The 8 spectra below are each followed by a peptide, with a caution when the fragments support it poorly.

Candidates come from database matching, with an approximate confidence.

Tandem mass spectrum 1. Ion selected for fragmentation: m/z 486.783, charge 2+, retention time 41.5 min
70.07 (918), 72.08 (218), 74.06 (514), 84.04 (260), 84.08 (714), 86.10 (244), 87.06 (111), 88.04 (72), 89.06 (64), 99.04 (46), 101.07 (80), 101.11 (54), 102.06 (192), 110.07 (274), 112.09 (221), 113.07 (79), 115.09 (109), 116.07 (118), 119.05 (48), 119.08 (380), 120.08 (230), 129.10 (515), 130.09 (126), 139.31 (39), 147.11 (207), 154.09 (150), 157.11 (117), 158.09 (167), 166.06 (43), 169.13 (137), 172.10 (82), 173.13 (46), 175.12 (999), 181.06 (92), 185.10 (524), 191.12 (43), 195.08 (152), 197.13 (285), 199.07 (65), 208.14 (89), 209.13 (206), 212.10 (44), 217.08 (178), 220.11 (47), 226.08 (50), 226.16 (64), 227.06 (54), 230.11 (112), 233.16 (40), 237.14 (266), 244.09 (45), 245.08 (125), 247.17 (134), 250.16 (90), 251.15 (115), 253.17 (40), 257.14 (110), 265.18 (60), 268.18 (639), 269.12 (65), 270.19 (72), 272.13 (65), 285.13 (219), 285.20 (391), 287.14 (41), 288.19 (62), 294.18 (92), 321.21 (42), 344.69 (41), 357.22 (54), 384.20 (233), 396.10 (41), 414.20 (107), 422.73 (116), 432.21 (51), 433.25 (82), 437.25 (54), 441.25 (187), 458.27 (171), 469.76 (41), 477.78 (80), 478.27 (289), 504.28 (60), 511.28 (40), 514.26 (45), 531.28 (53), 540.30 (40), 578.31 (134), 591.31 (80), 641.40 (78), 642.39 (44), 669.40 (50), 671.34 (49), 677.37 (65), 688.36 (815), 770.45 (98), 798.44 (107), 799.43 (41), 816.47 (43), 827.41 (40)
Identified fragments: y1+ +R at 175.12; y4+ +LSE at 504.28; y5+ +S at 591.31; y6+ +P at 688.36; y6++ at 344.69; y7+ +K at 816.47; b2+ +RK at 285.20; b6+ at 669.40; b7+ +E at 798.44; y1-H2O+ at 157.11; y1-NH3+ at 158.09; y2-NH3+ at 287.14; y6-NH3+ at 671.34; y7-NH3+ at 799.43; b2-NH3+ at 268.18; a7+ at 770.45; precursor-H2O++ at 477.78; precursor-NH3++ at 478.27; Imm-P at 70.07; Imm-E-H2O at 84.04; Imm-K-NH3 at 84.08; Imm-L/I at 86.10; Imm-K at 101.11; Imm-E at 102.06; Imm-R-NH3 at 112.09
Match: RKPSLSER - moderate, 75%; KRALEAER - very low, 25%
More than one sequence is compatible with the scan.

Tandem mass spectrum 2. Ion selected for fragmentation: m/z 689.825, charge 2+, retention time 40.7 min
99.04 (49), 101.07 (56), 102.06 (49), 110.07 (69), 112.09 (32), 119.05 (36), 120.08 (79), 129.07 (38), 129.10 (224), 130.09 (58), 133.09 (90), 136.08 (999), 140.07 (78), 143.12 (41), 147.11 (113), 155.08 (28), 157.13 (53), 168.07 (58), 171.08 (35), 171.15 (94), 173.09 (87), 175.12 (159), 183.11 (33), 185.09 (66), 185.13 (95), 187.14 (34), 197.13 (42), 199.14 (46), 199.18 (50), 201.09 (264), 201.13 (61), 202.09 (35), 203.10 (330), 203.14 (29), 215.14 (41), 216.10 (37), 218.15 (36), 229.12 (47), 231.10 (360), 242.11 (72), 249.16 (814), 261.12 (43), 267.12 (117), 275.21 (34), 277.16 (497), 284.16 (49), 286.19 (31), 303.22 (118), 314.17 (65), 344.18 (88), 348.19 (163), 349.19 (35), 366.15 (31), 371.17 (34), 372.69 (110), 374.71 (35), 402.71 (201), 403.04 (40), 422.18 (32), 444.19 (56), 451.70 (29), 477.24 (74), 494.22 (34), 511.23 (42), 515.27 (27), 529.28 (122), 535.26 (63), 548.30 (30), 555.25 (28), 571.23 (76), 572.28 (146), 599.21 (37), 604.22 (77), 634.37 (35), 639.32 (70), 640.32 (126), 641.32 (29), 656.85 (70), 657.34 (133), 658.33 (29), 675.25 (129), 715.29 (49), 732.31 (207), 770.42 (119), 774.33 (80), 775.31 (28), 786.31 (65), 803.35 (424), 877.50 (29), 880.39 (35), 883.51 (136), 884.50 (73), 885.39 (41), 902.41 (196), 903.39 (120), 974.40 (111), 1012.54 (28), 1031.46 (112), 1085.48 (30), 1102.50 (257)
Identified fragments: y1+ +K at 147.11; y2+ +R at 303.22; y4+ +DD[Dehydrated] at 515.27; y5+ +G at 572.28; y6+ +C[Carbamidomethyl] at 732.31; y7+ +A at 803.35; y8+ +V at 902.41; y8++ at 451.70; y9+ +E at 1031.46; y10+ +A at 1102.50; b2+ +YL at 277.16; b3+ +A at 348.19; b4+ +E at 477.24; y1-H2O+ at 129.10; y1-NH3+ at 130.09; y2-NH3+ at 286.19; y5-NH3+ at 555.25; y6-NH3+ at 715.29; y7-NH3+ at 786.31; y8-NH3+ at 885.39; y10-NH3+ at 1085.48; a2+ at 249.16; internal LA-CO at 157.13; internal AE-CO at 173.09; internal LA at 185.13; internal AE at 201.09; internal EV-CO at 201.13; internal EV at 229.12; internal LAE at 314.17; Imm-E at 102.06; Imm-R-NH3 at 112.09; Imm-Y at 136.08; internal AE 13C at 202.09
Match: YLAEVAC[Carbamidomethyl]GDD[Dehydrated]RK - low, 45%; YLAEVAC[Carbamidomethyl]GD[Dehydrated]DRK - low, 45%
These differ only in where the modification sits.

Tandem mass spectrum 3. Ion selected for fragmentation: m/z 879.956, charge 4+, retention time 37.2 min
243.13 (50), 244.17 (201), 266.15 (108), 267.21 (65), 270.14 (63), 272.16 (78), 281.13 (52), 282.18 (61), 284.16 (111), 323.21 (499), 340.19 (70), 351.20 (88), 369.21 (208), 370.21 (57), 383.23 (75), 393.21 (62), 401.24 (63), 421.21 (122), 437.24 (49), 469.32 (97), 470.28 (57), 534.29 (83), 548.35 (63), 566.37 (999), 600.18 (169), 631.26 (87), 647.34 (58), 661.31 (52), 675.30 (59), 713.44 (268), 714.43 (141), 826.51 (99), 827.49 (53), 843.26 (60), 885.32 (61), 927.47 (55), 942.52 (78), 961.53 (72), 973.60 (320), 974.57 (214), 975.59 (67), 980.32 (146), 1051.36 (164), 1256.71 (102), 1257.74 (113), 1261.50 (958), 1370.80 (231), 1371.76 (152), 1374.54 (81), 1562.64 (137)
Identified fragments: y2+ +PK at 244.17; y4+ +PK at 469.32; y5+ +P at 566.37; y6+ +F at 713.44; y7+ +I at 826.51; y8+ +F at 973.60; b11-H2O++ at 647.34; internal PPK at 323.21; internal SSVF at 421.21; internal FPPK at 470.28
Match: KIVPRDC[Carbamidomethyl]GC[Carbamidomethyl]KPC[Carbamidomethyl]IC[Carbamidomethyl]TVPEVSSVFIFPPKPK selected as M+1 - low, 60%

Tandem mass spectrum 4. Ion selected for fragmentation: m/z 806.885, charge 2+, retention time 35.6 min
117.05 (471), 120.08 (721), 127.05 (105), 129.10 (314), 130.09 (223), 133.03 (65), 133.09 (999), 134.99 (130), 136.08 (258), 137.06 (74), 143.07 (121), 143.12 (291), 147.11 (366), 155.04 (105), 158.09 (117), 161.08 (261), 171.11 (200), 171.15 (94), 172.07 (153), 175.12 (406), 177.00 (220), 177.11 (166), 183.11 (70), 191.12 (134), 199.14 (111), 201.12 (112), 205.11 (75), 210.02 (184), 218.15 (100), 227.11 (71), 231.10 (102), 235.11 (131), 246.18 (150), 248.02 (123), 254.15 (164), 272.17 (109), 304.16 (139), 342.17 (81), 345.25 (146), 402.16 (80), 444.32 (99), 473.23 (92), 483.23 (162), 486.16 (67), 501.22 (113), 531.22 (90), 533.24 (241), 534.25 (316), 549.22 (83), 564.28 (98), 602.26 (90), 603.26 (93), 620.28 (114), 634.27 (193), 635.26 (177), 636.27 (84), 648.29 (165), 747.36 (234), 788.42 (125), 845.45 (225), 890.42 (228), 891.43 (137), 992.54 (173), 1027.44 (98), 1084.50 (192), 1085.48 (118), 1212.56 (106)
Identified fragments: y1+ +R at 175.12; y2+ +E at 304.16; y5+ +SNE at 634.27; y6+ +L at 747.36; y7+ +E[Methyl] at 890.42; y9+ +GH at 1084.50; y10+ +Q at 1212.56; b2+ +AV at 171.11; y1-NH3+ at 158.09; y9-NH3++ at 534.25; b3-H2O+ at 254.15; a2+ at 143.12
Match: AVTEQGHE[Methyl]LSNEER - moderate, 80%; AVTEQGHELSNE[Methyl]ER - very low, 5%
These differ only in where the modification sits.

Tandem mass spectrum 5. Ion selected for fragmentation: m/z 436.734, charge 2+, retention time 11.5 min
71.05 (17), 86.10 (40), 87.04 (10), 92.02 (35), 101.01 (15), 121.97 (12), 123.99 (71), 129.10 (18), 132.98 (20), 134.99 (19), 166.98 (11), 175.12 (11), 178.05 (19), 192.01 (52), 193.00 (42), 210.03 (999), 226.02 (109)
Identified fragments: none made
Match: unassigned

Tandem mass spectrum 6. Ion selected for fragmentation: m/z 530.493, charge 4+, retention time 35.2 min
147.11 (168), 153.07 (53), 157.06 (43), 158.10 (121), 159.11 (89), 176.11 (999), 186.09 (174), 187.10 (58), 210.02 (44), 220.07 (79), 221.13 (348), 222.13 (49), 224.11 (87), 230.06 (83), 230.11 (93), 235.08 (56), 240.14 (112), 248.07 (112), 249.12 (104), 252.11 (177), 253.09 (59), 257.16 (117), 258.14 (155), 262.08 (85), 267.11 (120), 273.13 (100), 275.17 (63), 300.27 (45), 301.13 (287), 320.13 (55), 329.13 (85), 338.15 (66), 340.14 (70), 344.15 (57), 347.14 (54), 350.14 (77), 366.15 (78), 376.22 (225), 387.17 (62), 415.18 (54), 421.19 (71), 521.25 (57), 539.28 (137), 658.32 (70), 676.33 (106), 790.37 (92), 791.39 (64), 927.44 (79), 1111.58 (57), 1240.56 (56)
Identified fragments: y1+ +K at 147.11; y2+ +Q at 275.17; y3+ +T at 376.22; y4+ +Y at 539.28; y5+ +H at 676.33; y7+ +HN at 927.44; y9+ +AL at 1111.58; b2+ +FT at 249.12; y2-H2O+ at 257.16; y2-NH3+ at 258.14
Match: FTC[Carbamidomethyl]SVM[Oxidation]HEALHNHYTQK - very high, 98%

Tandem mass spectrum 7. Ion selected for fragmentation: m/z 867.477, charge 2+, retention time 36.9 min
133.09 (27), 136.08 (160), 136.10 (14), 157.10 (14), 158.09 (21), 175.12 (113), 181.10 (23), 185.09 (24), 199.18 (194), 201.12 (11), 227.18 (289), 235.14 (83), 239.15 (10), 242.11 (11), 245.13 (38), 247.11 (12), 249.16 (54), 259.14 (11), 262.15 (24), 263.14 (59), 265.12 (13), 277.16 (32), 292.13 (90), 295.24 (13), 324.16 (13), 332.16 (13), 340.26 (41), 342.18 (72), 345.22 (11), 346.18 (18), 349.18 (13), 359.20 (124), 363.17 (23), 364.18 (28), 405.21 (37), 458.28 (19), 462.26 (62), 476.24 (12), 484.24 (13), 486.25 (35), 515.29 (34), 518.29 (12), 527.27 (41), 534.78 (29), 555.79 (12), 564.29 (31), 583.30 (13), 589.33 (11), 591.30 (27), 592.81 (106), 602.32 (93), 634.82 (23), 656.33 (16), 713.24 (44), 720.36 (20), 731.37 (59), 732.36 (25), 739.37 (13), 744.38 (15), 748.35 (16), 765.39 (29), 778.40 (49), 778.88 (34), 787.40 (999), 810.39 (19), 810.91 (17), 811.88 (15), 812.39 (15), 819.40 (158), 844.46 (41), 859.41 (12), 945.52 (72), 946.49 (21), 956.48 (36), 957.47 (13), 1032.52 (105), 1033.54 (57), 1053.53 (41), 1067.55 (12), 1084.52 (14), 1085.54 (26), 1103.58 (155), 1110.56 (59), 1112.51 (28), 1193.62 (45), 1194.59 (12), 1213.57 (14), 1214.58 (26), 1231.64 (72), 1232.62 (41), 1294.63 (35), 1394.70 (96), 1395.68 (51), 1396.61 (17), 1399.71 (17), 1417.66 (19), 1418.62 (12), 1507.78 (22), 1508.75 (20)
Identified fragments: none made
Match: unidentified

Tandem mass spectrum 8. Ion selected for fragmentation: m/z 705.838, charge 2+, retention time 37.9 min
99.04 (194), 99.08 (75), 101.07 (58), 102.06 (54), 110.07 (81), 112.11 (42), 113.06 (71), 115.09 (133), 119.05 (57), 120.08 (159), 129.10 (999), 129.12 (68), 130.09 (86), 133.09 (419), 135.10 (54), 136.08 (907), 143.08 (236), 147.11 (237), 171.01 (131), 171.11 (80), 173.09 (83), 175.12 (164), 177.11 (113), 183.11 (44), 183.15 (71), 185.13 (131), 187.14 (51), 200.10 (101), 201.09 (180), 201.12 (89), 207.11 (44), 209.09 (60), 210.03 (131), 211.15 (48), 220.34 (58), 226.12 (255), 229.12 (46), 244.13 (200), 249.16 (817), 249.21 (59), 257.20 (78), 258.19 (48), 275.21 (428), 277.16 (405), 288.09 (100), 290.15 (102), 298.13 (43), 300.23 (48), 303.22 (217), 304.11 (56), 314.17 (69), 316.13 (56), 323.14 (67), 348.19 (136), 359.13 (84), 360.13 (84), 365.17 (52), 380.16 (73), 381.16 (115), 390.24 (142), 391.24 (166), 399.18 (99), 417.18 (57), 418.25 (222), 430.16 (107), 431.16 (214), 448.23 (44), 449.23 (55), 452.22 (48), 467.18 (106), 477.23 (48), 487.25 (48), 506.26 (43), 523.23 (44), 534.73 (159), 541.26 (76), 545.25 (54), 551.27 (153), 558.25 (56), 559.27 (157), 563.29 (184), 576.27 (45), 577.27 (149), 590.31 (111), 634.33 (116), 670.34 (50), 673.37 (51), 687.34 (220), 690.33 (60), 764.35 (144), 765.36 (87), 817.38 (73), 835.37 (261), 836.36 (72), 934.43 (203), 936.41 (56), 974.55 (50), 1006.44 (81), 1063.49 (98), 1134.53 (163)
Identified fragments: none made
Match: unidentified

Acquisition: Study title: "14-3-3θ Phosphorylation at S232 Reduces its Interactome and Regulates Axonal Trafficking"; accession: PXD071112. The biological source of the sample is Mus musculus. Cleavage enzyme: trypsin. Spectra from LTQ Orbitrap Velos, fragmentation method HCD.